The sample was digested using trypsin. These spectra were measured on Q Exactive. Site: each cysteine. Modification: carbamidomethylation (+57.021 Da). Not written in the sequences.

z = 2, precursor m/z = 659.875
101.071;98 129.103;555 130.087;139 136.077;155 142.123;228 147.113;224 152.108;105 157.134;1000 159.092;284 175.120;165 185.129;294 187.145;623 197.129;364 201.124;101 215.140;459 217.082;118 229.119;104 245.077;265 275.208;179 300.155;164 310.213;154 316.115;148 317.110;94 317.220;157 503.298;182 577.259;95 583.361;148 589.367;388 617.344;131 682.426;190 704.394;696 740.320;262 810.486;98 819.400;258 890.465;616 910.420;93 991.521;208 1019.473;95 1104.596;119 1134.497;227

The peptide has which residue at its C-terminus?
Lysine (K)

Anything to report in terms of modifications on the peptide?
Yes. Modification list: deamidation on N6.

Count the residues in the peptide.
12 residues long.

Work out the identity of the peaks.
y7 (704.394); a2 (187.145); y1-H2O (129.103); b2 (215.140); y6 (589.367); b2-H2O (197.129); imm. W (159.092); y1 (147.113); y9 (991.521); y2 (275.208); b3-H2O (310.213); y1-NH3 (130.087); y10 (1104.596); internal SL (201.124); internal N[Deamidated]GGS (317.110)

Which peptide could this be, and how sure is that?
* LTLTWN[Deamidated]GGSLKK (very high, 99%)

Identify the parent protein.
Uncharacterized protein (TPHV1_310012, A0A0B7GV42, Treponema phagedenis), residues 104 to 115.

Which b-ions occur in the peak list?
b2.

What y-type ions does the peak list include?
y1, y2, y6, y7, y9 and y10.